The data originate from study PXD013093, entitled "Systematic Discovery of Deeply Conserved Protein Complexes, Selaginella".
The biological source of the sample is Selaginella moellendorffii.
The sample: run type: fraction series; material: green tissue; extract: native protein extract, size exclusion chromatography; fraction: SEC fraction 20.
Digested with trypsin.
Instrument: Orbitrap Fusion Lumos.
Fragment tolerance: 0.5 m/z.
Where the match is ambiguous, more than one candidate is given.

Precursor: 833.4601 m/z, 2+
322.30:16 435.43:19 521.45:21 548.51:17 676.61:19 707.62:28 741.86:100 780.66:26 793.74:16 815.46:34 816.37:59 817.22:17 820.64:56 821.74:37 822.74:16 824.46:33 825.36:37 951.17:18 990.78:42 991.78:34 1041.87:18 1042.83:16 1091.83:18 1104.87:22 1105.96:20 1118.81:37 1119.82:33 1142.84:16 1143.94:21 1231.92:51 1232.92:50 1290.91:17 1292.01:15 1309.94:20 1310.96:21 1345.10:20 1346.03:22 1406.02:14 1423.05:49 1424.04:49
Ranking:
  AIHILQNWDAFLPK - very high
Theoretical neutral mass: 1664.9039 Da; Precursor error: +1.1 ppm
Marked peaks: {"741.86": "y12++", "1231.92": "y10", "1232.92": "y10 isotope", "1423.05": "b12", "1424.04": "b12 isotope", "990.78": "y8", "1118.81": "y9", "824.46": "precursor-H2O++", "1119.82": "y9 isotope", "1346.03": "y11 isotope", "1310.96": "b11 isotope", "1345.10": "y11", "1309.94": "b11", "676.61": "b6", "435.43": "b4", "1091.83": "b9", "548.51": "b5", "322.30": "b3", "1406.02": "b12-NH3"}